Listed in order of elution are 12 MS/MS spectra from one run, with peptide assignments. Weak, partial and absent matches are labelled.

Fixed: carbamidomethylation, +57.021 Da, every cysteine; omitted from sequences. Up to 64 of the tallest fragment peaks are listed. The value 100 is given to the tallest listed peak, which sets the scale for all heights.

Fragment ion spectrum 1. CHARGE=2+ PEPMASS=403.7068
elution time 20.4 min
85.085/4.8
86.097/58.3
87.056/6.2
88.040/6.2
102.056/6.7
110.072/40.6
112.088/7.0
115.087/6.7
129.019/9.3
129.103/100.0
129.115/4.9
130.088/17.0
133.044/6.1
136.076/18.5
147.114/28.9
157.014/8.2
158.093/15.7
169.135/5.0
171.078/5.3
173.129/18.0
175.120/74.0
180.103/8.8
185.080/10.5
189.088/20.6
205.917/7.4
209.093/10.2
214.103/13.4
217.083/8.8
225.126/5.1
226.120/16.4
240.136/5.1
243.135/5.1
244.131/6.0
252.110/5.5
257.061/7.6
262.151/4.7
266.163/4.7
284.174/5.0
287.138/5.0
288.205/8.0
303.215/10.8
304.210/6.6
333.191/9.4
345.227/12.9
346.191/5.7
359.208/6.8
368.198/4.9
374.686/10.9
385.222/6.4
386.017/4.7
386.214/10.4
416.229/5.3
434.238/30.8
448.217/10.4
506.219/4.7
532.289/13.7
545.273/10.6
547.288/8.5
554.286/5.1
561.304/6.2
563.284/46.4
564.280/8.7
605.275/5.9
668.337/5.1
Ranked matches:
- KDEATSR (low)
Assigned peaks: 175.12: y1, 262.15: y2, 434.24: y4, 563.28: y5, 244.13: b2, 158.09: y1-NH3, 416.23: y4-H2O, 545.27: y5-H2O, 226.12: b2-H2O, 88.04: imm. D, 102.06: imm. E, 112.09: imm. R-NH3, 129.12: imm. R

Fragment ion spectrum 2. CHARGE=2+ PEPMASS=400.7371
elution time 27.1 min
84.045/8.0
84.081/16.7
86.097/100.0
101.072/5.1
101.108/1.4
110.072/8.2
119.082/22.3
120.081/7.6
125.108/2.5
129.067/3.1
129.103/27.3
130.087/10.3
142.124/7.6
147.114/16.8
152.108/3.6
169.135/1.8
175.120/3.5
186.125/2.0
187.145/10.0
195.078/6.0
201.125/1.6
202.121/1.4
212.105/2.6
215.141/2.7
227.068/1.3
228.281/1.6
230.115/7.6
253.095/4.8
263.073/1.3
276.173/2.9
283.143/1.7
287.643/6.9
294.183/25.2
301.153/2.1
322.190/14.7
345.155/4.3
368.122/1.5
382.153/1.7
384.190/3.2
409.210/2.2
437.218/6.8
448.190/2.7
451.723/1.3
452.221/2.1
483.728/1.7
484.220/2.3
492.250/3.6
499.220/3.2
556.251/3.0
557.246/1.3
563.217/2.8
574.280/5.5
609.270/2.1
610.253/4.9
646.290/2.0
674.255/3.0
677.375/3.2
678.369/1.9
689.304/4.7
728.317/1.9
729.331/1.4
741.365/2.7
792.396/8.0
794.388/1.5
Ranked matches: no reliable match

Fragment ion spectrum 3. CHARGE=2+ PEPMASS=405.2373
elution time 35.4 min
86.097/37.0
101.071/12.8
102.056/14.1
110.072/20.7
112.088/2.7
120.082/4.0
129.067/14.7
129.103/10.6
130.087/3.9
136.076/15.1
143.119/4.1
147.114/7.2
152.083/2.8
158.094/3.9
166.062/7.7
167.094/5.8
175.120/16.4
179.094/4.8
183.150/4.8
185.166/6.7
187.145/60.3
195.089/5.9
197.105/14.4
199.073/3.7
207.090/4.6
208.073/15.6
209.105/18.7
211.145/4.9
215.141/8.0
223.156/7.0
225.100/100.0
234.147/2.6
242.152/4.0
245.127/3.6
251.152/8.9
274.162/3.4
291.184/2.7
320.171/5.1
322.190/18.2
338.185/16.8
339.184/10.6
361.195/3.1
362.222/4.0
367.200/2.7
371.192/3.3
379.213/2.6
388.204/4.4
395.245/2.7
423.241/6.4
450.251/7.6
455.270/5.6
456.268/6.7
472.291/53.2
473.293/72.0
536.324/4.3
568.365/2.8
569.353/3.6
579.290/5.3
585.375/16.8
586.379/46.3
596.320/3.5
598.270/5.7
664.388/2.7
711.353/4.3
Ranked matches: not identified

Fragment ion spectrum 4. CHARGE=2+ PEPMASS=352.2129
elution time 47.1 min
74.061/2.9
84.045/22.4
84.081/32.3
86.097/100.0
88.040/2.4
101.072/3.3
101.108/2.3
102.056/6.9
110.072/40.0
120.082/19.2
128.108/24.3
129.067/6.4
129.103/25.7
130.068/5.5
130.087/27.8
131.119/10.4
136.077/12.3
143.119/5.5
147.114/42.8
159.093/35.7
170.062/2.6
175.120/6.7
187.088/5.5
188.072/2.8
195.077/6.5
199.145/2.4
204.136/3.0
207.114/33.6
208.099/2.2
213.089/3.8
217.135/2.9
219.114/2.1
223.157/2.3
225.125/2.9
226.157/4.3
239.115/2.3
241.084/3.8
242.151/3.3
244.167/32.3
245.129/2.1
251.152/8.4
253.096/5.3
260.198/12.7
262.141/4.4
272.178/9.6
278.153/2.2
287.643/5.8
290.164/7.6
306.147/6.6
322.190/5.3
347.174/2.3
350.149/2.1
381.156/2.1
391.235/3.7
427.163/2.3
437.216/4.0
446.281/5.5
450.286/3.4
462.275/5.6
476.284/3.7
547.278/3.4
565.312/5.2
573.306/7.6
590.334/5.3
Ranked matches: no peptide assigned

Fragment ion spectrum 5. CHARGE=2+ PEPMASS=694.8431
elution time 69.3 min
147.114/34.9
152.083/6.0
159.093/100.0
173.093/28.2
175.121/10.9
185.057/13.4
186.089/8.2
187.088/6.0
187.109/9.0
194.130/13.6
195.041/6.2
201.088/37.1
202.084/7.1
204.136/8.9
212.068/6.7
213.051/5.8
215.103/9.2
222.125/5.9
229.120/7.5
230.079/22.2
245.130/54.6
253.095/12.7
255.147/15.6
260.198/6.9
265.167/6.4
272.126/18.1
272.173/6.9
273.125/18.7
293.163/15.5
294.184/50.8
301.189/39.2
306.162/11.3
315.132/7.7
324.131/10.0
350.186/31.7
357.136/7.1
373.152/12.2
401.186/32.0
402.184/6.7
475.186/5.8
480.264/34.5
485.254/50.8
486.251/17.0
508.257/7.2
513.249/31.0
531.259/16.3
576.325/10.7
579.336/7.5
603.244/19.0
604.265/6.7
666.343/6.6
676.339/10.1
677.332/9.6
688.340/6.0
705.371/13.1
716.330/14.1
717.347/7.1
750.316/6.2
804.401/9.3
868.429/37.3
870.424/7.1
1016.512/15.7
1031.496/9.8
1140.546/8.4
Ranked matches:
- AEATPDFNEIPGK (moderate)
Assigned peaks: 147.11: y1, 204.14: y2, 301.19: y3, 1016.51: y9, 201.09: b2, 272.13: b3, 187.11: y2-NH3, 173.09: a2

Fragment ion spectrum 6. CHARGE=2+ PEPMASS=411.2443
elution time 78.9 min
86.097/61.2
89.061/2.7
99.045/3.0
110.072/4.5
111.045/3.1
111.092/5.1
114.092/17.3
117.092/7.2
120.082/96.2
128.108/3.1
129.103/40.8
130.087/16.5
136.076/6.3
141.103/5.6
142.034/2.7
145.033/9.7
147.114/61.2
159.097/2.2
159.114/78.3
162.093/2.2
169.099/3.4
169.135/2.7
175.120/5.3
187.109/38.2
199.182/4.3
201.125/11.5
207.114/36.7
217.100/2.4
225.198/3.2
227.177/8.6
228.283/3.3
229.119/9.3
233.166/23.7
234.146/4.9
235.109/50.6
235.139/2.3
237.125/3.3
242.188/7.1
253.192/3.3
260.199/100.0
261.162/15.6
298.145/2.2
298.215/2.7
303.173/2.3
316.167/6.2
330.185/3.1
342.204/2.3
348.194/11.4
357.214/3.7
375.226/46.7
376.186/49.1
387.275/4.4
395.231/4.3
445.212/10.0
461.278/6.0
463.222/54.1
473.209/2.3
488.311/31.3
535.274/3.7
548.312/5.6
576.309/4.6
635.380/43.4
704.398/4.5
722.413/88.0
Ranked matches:
- VSFIDIK (high)
Calculated mass: 820.4695 Da
Backbone bonds with an ion: 6 of 6
Stretches of unproven order: none
Assigned peaks: 147.11: y1, 260.20: y2, 375.23: y3, 488.31: y4, 635.38: y5, 722.41: y6, 187.11: b2, 129.10: y1-H2O, 130.09: y1-NH3, 242.19: y2-H2O, 357.21: y3-H2O, 704.40: y6-H2O, 169.10: b2-H2O, 316.17: b3-H2O, 159.11: a2, 201.13: internal ID-CO, 207.11: internal SF-CO, 217.10: internal SF-H2O, 229.12: internal ID, 233.17: internal FI-CO, 235.11: internal SF, 261.16: internal FI, 330.19: internal SFI-H2O, 342.20: internal IDI, 348.19: internal SFI, 376.19: internal FID, 463.22: internal SFID, 86.10: imm. L/I, 120.08: imm. F

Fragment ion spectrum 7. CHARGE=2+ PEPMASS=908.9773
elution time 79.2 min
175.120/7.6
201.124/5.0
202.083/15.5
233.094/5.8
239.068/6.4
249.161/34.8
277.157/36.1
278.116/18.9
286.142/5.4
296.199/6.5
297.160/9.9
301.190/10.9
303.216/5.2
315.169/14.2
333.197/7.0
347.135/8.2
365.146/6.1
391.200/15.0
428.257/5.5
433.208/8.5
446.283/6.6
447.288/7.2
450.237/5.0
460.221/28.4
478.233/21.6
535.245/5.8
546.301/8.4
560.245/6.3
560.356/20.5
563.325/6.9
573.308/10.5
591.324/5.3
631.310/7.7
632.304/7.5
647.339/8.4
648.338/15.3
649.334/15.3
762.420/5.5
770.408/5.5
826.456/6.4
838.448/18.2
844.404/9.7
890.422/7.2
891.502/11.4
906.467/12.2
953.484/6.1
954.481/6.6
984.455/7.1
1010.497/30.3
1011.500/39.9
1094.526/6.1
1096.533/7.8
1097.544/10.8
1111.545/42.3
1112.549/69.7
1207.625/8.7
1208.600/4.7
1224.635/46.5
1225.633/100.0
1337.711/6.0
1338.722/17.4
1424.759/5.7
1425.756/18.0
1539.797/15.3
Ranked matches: none found
A peptide near this m/z would explain some peaks: LYNSILTGDYDSAVRK, charge 2, m/z 907.97; its peaks: 277.16: b2, 303.22: y2, 391.20: b3, 478.23: b4, 838.45: y7, 1010.50: y9, 1111.55: y10, 1337.71: y12

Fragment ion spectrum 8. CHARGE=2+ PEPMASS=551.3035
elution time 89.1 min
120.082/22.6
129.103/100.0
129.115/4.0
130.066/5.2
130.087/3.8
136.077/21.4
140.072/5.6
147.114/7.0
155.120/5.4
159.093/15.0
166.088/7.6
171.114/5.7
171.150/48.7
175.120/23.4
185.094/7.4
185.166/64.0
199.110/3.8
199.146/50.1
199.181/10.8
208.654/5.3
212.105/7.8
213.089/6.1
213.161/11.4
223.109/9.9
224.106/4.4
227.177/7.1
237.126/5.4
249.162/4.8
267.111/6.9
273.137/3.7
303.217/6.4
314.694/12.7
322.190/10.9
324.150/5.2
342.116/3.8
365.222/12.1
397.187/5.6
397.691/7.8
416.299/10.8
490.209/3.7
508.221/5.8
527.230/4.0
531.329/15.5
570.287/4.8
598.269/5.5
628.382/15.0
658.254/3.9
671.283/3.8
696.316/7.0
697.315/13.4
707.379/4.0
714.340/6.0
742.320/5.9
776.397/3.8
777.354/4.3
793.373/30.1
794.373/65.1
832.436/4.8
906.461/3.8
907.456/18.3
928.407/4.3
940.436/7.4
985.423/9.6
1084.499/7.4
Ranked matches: unassigned

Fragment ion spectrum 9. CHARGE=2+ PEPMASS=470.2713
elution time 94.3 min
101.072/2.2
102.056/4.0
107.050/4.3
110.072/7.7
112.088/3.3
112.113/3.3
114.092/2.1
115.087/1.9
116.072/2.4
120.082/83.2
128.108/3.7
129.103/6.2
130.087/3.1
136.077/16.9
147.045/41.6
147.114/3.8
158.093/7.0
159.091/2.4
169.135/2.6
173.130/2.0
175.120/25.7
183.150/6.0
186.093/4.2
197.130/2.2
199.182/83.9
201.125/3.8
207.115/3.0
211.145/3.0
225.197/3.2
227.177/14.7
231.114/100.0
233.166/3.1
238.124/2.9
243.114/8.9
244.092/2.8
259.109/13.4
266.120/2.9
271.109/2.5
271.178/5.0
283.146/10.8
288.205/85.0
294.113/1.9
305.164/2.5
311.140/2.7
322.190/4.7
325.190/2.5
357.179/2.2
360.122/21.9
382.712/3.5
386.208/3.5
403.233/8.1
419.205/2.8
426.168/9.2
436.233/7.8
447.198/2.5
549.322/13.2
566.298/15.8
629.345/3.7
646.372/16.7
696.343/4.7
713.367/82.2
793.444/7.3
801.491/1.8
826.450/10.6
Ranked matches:
- LIFYDLR (high)
Calculated mass: 938.5226 Da
Backbone bonds with an ion: 6 of 6
Stretches of unproven order: none
Assigned peaks: 175.12: y1, 288.21: y2, 403.23: y3, 566.30: y4, 713.37: y5, 826.45: y6, 227.18: b2, 158.09: y1-NH3, 271.18: y2-NH3, 386.21: y3-NH3, 696.34: y5-NH3, 199.18: a2, 283.15: internal FY-CO, 311.14: internal FY, 426.17: internal FYD, 112.09: imm. R-NH3, 120.08: imm. F, 136.08: imm. Y

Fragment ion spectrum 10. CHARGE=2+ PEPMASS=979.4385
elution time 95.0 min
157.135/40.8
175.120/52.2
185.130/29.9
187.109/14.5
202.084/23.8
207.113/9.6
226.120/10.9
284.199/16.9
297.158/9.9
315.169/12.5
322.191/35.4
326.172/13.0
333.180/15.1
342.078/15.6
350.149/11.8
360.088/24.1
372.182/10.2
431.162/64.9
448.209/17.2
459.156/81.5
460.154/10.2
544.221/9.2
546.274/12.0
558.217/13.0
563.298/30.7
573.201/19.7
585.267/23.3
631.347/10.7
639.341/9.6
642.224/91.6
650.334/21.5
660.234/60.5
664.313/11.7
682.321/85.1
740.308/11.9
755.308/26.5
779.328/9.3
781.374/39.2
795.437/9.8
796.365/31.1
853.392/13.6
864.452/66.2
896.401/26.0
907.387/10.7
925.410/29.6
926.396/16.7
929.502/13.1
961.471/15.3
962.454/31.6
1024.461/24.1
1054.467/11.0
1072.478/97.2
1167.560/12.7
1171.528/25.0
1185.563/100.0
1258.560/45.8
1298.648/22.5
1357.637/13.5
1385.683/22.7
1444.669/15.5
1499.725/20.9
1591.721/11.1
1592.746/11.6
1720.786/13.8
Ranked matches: unassigned

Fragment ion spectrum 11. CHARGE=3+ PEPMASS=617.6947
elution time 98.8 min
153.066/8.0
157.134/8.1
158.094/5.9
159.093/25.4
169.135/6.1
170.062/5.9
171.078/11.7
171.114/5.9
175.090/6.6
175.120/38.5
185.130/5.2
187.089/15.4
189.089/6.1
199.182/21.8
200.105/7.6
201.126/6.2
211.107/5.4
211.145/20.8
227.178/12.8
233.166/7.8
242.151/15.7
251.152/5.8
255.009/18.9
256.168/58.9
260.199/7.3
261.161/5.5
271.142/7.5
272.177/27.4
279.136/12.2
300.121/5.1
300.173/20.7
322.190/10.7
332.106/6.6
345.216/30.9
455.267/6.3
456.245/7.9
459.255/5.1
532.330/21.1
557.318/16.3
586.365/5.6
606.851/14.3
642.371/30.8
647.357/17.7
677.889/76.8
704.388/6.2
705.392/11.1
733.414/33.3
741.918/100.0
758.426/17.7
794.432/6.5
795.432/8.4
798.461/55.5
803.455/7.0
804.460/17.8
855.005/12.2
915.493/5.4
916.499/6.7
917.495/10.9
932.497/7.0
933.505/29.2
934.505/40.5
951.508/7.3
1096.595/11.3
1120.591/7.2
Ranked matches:
- AALLQAAVGAARPEPFLR (very high)
Calculated mass: 1850.0527 Da
Backbone bonds with an ion: 10 of 17
Stretches of unproven order: G9-R12, P13-E14, P15-L17
Assigned peaks: 175.12: y1, 532.33: y4, 758.43: y6, 557.32: y10^2, 606.85: y11^2, 642.37: y12^2, 677.89: y13^2, 741.92: y14^2, 798.46: y15^2, 855.01: y16^2, 256.17: b3, 158.09: y1-NH3, 1096.60: y10-NH3, 157.13: internal AL-CO, 171.11: internal AV, 185.13: internal AL, 199.18: internal LL-CO, 200.11: internal QA, 227.18: internal LL, 233.17: internal FL-CO, 242.15: internal LQ, 261.16: internal FL, 271.14: internal QAA

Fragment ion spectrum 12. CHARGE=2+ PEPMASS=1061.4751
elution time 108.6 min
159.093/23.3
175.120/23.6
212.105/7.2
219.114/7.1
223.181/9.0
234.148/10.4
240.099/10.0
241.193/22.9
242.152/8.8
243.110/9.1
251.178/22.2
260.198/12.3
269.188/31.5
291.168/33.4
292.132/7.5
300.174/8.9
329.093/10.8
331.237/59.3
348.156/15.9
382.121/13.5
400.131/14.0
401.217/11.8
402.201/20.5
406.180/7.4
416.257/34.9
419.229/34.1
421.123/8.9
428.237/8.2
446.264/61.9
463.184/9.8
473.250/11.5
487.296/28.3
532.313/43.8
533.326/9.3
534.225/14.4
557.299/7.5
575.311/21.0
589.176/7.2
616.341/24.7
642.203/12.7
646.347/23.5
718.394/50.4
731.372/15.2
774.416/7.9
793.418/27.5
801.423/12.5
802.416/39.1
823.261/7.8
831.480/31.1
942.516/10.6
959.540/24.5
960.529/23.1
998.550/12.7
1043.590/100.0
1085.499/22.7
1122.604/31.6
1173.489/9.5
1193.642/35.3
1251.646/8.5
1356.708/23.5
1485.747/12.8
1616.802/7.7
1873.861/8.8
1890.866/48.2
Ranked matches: unassigned

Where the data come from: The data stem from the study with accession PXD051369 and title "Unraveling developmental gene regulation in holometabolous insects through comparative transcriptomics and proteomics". Species sampled: Bombyx mori. The sample: material: whole animal; time: egg, freshly laid (white); stage: egg. Digestion enzyme: trypsin. Spectra were acquired by HCD fragmentation; the instrument was Orbitrap Exploris 480.